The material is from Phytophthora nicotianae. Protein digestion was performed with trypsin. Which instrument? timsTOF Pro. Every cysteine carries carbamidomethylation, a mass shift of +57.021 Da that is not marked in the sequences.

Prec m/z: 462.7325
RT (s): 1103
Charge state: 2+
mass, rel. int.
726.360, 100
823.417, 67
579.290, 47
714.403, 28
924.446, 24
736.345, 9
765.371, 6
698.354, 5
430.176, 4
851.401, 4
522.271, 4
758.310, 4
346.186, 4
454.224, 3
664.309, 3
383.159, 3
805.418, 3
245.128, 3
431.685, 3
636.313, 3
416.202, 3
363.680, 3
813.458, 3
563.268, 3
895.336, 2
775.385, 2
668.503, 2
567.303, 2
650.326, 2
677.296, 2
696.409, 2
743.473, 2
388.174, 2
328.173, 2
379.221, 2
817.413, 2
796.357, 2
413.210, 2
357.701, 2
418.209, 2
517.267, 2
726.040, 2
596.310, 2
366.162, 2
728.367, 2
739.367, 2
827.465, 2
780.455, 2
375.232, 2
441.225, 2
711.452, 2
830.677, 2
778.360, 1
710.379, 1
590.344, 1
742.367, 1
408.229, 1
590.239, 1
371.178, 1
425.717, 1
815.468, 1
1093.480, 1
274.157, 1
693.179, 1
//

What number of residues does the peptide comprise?
It has 9 residues.

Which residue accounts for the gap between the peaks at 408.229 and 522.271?
Delta = 114.042; match: asparagine (N) (residue mass 114.043).

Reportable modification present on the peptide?
No modifications to list.

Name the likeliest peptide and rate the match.
TPFGNFGGK
P(correct): 99%
Runners-up: none in contention

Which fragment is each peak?
408.229: y4; 522.271: y5; 579.290: y6; 726.360: y7; 363.680: y7^2+; 823.417: y8; 664.309: b6; 778.360: b8; 328.173: b3-18; 636.313: a6; 454.224: p-17^2+; 245.128: int. PF; 563.268: int. PFGNF

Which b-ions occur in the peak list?
b6 and b8.

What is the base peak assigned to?
What appears at m/z 726.360 is y7, namely the last 7 residues (FGNFGGK), charge 1+.